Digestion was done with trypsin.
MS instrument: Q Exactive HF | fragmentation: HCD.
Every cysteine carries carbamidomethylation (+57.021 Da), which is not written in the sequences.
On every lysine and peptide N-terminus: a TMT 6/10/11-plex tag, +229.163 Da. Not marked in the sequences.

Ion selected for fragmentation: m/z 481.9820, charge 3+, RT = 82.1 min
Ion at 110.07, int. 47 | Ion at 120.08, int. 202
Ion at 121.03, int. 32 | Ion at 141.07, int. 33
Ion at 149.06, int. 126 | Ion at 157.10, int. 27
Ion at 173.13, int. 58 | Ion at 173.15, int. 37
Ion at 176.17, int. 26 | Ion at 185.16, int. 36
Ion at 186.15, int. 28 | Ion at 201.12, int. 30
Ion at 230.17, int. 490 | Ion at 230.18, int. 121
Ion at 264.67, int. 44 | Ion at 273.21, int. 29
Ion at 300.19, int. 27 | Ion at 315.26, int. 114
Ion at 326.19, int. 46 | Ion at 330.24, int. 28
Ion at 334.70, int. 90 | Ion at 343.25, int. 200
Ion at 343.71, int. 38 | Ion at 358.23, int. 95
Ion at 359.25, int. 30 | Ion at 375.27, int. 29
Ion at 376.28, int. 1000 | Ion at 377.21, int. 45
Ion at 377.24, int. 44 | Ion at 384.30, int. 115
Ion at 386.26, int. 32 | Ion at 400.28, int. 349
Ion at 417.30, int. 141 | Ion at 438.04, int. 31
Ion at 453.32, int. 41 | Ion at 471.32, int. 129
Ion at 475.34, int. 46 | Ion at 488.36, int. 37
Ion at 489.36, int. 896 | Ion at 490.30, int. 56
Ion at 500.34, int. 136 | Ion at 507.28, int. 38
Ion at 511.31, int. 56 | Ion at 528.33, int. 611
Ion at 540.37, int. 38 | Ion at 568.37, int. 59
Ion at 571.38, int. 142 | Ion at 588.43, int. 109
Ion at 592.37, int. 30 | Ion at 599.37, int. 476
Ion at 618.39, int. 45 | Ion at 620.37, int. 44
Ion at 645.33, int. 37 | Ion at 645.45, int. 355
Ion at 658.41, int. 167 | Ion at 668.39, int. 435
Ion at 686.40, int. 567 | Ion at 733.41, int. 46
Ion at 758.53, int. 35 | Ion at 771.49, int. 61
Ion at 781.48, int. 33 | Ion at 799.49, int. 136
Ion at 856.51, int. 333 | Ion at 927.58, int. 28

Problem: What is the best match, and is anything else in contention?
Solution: LGQASLGVIK
Estimated confidence: near certain
Also possible: none

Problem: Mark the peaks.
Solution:
157.10	int. GV
173.13	int. SL-CO
201.12	int. SL
230.17	tag ion
315.26	a1
343.25	b1
359.25	y1-NH3
376.28	y1
400.28	b2
489.36	y2
500.34	a3
511.31	b3-NH3
528.33	b3
571.38	a4
588.43	y3
599.37	b4
645.45	y4
658.41	a5
668.39	b5-H2O
686.40	b5
758.53	y5
771.49	a6
781.48	b6-H2O
799.49	b6
856.51	b7

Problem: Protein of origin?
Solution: Nucleolar complex protein 3 homolog (NOC3L, Q8WTT2), residues 394 to 403.

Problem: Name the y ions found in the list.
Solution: y1, y2, y3, y4 and y5.